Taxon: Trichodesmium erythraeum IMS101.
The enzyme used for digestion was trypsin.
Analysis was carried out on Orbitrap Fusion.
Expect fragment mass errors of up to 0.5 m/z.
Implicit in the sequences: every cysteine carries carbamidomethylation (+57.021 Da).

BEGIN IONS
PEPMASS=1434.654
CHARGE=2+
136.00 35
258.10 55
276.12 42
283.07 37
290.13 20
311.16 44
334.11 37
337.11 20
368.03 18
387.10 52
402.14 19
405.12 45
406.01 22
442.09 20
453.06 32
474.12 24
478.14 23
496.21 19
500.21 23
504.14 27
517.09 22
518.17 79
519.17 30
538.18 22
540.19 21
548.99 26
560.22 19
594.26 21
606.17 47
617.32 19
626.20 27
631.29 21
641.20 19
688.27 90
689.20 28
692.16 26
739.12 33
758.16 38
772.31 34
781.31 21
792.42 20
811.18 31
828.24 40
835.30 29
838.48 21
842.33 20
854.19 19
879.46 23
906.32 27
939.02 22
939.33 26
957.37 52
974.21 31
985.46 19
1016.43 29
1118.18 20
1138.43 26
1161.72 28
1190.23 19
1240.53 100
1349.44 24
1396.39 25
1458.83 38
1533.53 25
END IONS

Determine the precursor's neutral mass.
Taking the proton mass 1.00728 off the m/z and then multiplying by 2 gives 2867.293 Da.

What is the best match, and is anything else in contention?
VAYFGTGDQIGYADNFQDAM(ox)GILEEK
Confidence in the match: 0.99

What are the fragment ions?
y(2) = 276.12, y(3) = 405.12, y(4) = 518.17, y(5) = 631.29, y(6) = 688.27, y(7) = 835.30, y(8) = 906.32, y(24) 2+ = 1349.44, b(3) = 334.11, b(5) = 538.18, b(8) = 811.18, b(9) = 939.33, y(2)-H2O = 258.10, y(3)-H2O = 387.10, y(4)-H2O = 500.21, immonium Y = 136.00, y(4) 13C = 519.17, y(6) 13C = 689.20

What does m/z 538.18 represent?
It is b(5) at m/z 538.18: the first 5 residues (VAYFG), charge 1+.

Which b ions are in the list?
b3, b5, b8 and b9.

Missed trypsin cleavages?
No.

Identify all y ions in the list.
y2, y3, y4, y5, y6, y7, y8 and y24.